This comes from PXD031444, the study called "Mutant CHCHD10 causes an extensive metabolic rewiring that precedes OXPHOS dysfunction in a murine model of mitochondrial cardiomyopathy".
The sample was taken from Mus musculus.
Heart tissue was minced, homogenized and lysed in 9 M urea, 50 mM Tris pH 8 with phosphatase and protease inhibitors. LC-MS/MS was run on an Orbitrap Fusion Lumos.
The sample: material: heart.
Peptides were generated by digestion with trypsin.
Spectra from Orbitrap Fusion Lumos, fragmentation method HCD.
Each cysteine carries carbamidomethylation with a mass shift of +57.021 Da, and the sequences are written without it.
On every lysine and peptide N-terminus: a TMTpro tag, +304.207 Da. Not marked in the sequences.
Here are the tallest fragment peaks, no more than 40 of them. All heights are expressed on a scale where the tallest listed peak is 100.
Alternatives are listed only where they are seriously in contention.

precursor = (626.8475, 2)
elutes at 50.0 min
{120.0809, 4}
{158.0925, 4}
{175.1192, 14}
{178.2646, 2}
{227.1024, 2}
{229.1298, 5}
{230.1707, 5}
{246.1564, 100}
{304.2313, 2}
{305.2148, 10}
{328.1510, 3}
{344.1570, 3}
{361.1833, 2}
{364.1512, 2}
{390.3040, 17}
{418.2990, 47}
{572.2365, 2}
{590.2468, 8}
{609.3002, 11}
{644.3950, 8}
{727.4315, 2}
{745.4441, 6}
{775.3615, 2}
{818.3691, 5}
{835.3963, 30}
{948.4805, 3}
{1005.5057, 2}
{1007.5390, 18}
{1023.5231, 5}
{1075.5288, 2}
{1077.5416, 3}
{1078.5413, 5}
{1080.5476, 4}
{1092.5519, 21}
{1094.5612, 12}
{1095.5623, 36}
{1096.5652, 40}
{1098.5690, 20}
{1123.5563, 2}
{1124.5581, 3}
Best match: LPETFDAR, probability 0.99
Modified residues: only the fixed ones
Molecular formula: C50[13C]7H90N12[15N]2O17
Calculated mass: 1251.6784 Da
Explained intensity: 64%
Backbone bonds with an ion: 6 of 7
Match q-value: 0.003
From protein: Cathepsin B (Ctsb, P10605)
Residues: 80-87
Protein's organism: Mus musculus
Neutral mass: 1251.680 Da
Specificity: one end was not made by the enzyme
Order taken from the database: P2-E3
Assigned peaks: 175.1192 = y1, 246.1564 = y2, 361.1833 = y3, 609.3002 = y5, 835.3963 = y7, 418.2990 = b1, 644.3950 = b3, 745.4441 = b4, 1007.5390 = b6, 158.0925 = y1-NH3, 229.1298 = y2-NH3, 344.1570 = y3-NH3, 818.3691 = y7-NH3, 727.4315 = b4-H2O, 390.3040 = a1, 227.1024 = internal PE, 328.1510 = internal PET, 364.1512 = internal TFD, 590.2468 = internal PETFD, 120.0809 = imm. F, 305.2148 = tag ion